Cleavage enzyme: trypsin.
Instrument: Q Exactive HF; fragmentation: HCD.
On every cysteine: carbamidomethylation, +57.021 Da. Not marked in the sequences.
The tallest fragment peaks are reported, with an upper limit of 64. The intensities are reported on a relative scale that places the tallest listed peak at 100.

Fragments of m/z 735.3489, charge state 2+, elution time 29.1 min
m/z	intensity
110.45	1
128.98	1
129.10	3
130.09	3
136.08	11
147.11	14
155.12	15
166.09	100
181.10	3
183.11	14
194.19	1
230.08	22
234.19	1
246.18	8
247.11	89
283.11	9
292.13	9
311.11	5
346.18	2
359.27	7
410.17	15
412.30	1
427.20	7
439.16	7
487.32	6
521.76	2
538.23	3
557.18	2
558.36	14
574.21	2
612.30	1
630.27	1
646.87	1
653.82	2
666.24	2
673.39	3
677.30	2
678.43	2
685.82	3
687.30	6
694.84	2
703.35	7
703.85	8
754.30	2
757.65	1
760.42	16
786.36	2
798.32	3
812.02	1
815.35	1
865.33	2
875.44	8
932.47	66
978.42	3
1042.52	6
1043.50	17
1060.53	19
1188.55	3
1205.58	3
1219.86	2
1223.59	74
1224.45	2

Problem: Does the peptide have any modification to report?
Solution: Yes, as follows: oxidation on M2.

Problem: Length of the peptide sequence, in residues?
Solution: Residue count: 13.

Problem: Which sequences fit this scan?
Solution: VM[Oxidation]YQGDSDAQLVK
Probability correct: 99%
Alternatives: -

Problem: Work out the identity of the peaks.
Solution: b2 (247.11), y11 (1223.59), y9 (932.47), y10 (1060.53), y10-NH3 (1043.50), y7 (760.42), b3 (410.17), y5 (558.36), b2-CH4SO (183.11), y1 (147.11), Imm-Y (136.08), int(M[Oxidation]Y-CO) (283.11), int(YQ) (292.13), p-CH4SO²⁺ 13C (703.85), y8 (875.44), y2 (246.18), y3 (359.27), int(M[Oxidation]YQ) (439.16), p-CH4SO²⁺ (703.35), y4 (487.32), y10-H2O (1042.52), int(M[Oxidation]Y) (311.11), y1-NH3 (130.09), y11-H2O (1205.58), b4 (538.23), y6 (673.39), y1-H2O (129.10), y12²⁺ (685.82), y10-H2O²⁺ (521.76), b3-CH4SO (346.18), y12-NH3²⁺ (677.30), y12-CH4SO²⁺ (653.82), y11²⁺ (612.30)

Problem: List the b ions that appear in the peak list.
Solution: b2, b3 and b4.

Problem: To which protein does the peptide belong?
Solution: Uncharacterized SufE-like protein slr1419 (slr1419, P74523), residues 81 to 93.

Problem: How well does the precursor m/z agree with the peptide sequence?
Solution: By calculation the m/z is 735.3507, which means an error of -2.4 ppm.